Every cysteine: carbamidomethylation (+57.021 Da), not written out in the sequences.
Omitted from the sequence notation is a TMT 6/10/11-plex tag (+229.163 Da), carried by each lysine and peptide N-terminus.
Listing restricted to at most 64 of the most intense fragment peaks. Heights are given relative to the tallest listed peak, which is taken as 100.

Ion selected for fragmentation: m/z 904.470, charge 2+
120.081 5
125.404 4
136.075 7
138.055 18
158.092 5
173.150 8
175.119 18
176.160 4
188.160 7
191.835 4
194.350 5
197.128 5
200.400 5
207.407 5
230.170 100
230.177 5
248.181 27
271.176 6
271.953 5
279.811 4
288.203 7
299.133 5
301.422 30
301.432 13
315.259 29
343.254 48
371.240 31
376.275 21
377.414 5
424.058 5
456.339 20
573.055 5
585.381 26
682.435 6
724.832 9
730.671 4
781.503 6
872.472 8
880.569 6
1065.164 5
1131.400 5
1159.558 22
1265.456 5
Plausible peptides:
* LLEPVVCM(+15.99)SDMLR (confidence 70%)
* LLEPVVCMSDM(+15.99)LR (confidence 25%)
The site of the modification is ambiguous.
Source protein: Vacuolar protein sorting-associated protein 4A (Vps4a, Q8VEJ9); Residues: 397-409; Protein's organism: Mus musculus
Peak assignments (first sequence):
158.092 → y1-NH3
175.119 → y1
230.170 → tag ion
271.176 → y2-NH3
288.203 → y2
315.259 → a1
343.254 → b1
456.339 → b2
585.381 → b3
682.435 → b4
724.832 → y12-NH3²⁺
781.503 → b5
872.472 → precursor-CH4SO²⁺
880.569 → b6
1159.558 → y10-CH4SO

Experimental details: Source species: Mus musculus. Sample details: run type: fraction series; material: hippocampus; time: 12 months of age; extract: RIPA-insoluble fraction (8 M urea, 2% SDS); tmt mix: wild type and N40K transgenic; fraction: 25. Digested with trypsin. The fragmentation method was HCD, and the measurements were made on Q Exactive HF.